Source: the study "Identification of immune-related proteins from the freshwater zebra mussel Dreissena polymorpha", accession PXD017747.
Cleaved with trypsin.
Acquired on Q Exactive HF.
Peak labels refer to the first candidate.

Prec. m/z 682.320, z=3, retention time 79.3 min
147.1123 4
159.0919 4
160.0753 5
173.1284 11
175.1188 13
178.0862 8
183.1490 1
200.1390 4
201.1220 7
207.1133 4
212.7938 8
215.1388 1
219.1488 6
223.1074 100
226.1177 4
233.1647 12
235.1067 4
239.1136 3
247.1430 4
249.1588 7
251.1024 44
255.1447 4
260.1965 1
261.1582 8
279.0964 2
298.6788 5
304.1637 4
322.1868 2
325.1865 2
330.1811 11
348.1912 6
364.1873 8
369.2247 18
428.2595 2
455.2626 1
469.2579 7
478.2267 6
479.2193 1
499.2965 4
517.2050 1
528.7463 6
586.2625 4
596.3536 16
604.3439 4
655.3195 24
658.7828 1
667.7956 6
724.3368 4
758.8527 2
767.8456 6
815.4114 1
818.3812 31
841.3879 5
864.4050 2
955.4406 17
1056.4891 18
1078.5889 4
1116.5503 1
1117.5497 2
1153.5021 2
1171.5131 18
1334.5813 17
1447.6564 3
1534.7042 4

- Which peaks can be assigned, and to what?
  y1 +R 175.1188
y2 +F 322.1868
y3 +F 469.2579
y5 +GE 655.3195
y6 +Y 818.3812
y7 +H 955.4406
y7 2+ 478.2267
y8 +T 1056.4891
y8 2+ 528.7463
y9 +D 1171.5131
y9 2+ 586.2625
y10 +Y 1334.5813
y10 2+ 667.7956
y12 +SL 1534.7042
y12 2+ 767.8456
y13 2+ +F 841.3879
b2 +SY 251.1024
b3 +L 364.1873
b12 1447.6564
b12 2+ 724.3368
y9-H2O 1153.5021
y10-H2O 2+ 658.7828
y12-H2O 2+ 758.8527
a2 223.1074
int. SL-CO 173.1284
int. SL 201.1220
int. FS-CO 207.1133
int. LF-CO 233.1647
int. FS 235.1067
int. TH 239.1136
int. LF 261.1582
int. YD 279.0964
int. LFS-H2O 330.1811
int. LFS 348.1912
int. YDTH 517.2050

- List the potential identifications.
  #1 SYLFSLYDTHYGEFFR: 0.99

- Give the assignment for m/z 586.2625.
  At m/z 586.2625: y9 2+, corresponding to the last 9 residues (DTHYGEFFR), charge 2+.

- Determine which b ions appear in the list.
  b2, b3 and b12.